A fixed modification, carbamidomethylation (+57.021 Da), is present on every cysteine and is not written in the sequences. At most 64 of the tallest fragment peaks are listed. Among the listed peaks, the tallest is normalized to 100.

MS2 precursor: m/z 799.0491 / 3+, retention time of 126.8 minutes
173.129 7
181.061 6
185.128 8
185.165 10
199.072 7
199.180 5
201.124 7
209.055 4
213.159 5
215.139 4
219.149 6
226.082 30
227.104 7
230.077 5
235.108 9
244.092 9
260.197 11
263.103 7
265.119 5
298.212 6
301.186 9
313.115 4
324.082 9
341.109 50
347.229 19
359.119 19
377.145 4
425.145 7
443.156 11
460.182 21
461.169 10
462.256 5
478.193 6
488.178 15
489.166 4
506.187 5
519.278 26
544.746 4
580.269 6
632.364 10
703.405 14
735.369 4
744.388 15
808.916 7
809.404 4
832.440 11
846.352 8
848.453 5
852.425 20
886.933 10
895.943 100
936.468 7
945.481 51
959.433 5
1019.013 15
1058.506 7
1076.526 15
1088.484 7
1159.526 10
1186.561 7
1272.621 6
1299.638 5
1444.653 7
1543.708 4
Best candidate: ENDFVSSEQREEIEAIGDSIK
Assignment confidence: confident, 99%
Modifications: none; Mass error: +2.8 ppm; Bonds covered: 14 of 20; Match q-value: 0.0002; Protein match: Transmembrane GTPase fzo-1 (fzo-1, Q23424); Organism: Caenorhabditis elegans; Stretches of unproven order: E1-N2, Q9-I13, I20-K21
Assigned peaks: 173.13 -> int SI-CO, 185.13 -> int AI, 201.12 -> int SI, 226.08 -> b2-H2O, 230.08 -> int ND, 235.11 -> int DF-CO, 244.09 -> b2, 260.20 -> y2, 263.10 -> int DF, 341.11 -> b3-H2O, 347.23 -> y3, 359.12 -> b3, 377.15 -> int NDF, 462.26 -> y4, 478.19 -> a4, 488.18 -> b4-H2O, 489.17 -> b4-NH3, 506.19 -> b4, 519.28 -> y5, 632.36 -> y6, 703.41 -> y7, 744.39 -> y13^2, 808.92 -> y14^2, 832.44 -> y8, 852.43 -> y15^2, 886.93 -> y16-H2O^2, 895.94 -> y16^2, 936.47 -> y17-H2O^2, 945.48 -> y17^2, 1019.01 -> y18^2, 1076.53 -> y19^2

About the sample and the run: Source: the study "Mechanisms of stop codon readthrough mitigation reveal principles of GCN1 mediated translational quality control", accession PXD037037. Species listed for the study: Caenorhabditis elegans and Homo sapiens. Digestion protease: trypsin. The mass spectrometer used was Q Exactive HF, with HCD as the fragmentation method.